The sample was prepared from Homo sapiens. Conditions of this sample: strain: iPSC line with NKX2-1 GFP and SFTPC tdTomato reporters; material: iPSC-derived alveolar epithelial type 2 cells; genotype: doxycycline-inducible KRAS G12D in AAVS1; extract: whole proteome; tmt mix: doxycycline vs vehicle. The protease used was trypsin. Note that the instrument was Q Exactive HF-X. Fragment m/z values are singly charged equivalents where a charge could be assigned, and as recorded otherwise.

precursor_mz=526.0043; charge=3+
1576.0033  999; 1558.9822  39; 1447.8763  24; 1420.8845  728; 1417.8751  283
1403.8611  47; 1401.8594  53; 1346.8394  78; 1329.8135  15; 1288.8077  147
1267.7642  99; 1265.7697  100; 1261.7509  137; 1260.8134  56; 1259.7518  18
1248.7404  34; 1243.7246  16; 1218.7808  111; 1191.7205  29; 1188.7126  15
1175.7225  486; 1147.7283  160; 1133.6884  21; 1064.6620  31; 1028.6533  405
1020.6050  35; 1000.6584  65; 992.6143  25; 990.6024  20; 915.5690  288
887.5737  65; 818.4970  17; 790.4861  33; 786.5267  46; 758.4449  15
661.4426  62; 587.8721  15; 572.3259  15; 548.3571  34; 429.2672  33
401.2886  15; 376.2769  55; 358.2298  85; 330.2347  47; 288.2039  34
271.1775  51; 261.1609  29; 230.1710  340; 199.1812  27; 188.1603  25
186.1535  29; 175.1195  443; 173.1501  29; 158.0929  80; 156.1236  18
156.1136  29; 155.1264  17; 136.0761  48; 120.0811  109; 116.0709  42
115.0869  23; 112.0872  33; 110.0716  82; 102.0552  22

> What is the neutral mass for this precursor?
M = (m/z − 1.00728) × 3 = 1574.991 Da.

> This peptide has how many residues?
A total of 9 residues.

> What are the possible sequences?
[+229.1629]-QAK[+229.1629]ELFLLR
Estimated confidence: 99%
Alternative assignments: none in contention

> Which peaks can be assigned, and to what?
y1 at 175.1195, y2 at 288.2039, y3 at 401.2886, y4 at 548.3571, y5 at 661.4426, y6 at 790.4861, y8 at 1218.7808, b1 at 358.2298, b2 at 429.2672, b3 at 786.5267, b4 at 915.5690, b5 at 1028.6533, b6 at 1175.7225, b7 at 1288.8077, y1-NH3 at 158.0929, y2-NH3 at 271.1775, a1 at 330.2347, a4 at 887.5737, a5 at 1000.6584, a6 at 1147.7283, a7 at 1260.8134, p at 1576.0033, int LF at 261.1609, imm(E) at 102.0552, imm(R-NH3) at 112.0872, imm(F) at 120.0811, intact tag at 230.1710

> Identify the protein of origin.
ERC protein 2 (ERC2, O15083), residues 273 to 281 (not unique: other genes encoding it, 1).